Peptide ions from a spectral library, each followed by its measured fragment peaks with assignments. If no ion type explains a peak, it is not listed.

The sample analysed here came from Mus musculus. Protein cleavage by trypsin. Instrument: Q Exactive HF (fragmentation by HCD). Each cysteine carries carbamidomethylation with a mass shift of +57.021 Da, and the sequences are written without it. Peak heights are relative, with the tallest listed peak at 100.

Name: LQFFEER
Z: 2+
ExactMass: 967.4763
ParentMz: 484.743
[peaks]
120.080,33 = immonium F
158.092,7 = y1-NH3+
175.118,37 = y1+
214.154,5 = a2+
225.122,23 = b2-NH3+
242.148,33 = b2+
290.638,4 = y4++
304.160,20 = y2+
416.174,7 = y3-NH3+
419.196,17 = y6-H2O++
433.203,11 = y3+
580.271,28 = y4+
710.313,5 = y5-NH3+
727.339,100 = y5+
838.371,23 = y6-NH3+
855.396,17 = y6+
Estimated confidence: firm, 99%

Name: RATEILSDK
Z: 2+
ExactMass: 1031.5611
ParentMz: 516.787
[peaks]
129.102,100 = y1-H2O+
130.086,63 = y1-NH3+
147.112,88 = y1+
244.129,10 = y2-H2O+
262.139,34 = y2+
349.170,43 = y3+
458.233,33 = b4+
462.255,8 = y4+
507.784,17 = prec-H2O++
508.278,17 = prec-NH3++
571.317,56 = b5+
656.407,26 = a6+
684.402,47 = b6+
743.443,13 = a7+
771.435,29 = b7+
886.458,45 = b8+
Estimated confidence: firm, 99%

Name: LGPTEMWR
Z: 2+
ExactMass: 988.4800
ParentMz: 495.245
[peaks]
127.086,18 = internal-GP-CO
143.117,12 = a2+
155.081,16 = internal-GP
158.092,5 = y1-NH3+
159.091,10 = immonium W
171.112,33 = b2+
175.118,43 = y1+
181.096,5 = internal-PT-H2O
199.107,12 = internal-PT
256.127,5 = internal-GPT
328.147,4 = internal-PTE
344.171,4 = y2-NH3+
352.661,11 = y5-H2O++
361.196,11 = y2+
410.192,62 = y6++
429.699,9 = y7-H2O++
438.703,4 = y7++
492.237,32 = y3+
603.272,5 = y4-H2O+
621.279,57 = y4+
704.314,11 = y5-H2O+
722.326,100 = y5+
819.379,36 = y6+
858.387,6 = y7-H2O+
876.399,73 = y7+
Estimated confidence: firm, 99%